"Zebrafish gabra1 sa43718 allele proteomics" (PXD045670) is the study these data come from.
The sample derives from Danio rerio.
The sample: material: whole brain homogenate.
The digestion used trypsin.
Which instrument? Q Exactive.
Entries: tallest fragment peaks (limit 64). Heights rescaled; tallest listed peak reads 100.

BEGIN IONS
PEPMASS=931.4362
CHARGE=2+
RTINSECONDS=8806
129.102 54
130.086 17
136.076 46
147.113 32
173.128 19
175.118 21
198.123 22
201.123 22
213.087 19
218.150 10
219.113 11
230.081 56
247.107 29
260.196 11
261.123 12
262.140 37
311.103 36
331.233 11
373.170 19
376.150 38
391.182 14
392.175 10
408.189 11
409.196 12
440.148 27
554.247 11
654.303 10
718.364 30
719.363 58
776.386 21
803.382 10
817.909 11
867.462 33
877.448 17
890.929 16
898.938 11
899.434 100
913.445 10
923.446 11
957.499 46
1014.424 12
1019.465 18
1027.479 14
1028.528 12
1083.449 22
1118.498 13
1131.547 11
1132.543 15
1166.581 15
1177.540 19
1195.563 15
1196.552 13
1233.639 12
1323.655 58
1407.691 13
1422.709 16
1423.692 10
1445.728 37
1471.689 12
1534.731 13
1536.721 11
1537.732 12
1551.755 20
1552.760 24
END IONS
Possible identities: {"YM(ox)EVSANLRDLYEDK": "99%"}
Modifications: oxidation on M2
Monoisotopic mass: 1860.8564 Da
Error: +0.8 ppm
Bond coverage: 7 of 14
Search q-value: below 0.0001
Protein match: Splicesome-associated factor 61 (sf3a3, Q6DRK2)
Protein positions: 50-64
Organism: Danio rerio
What each peak is: 129.102: y1-18, 130.086: y1-17, 136.076: Y immonium, 147.113: y1, 247.107: b2-64, 262.140: y2, 311.103: b2, 373.170: y3-18, 376.150: b3-64, 391.182: y3, 440.148: b3, 554.247: y4, 776.386: y13^2, 899.434: precursor-64^2, 1131.547: b10-64, 1132.543: b10-64 M+1, 1177.540: b10-18, 1323.655: y11, 1407.691: b12-64, 1422.709: y12, 1471.689: b12, 1534.731: y13-17, 1551.755: y13, 1552.760: y13 M+1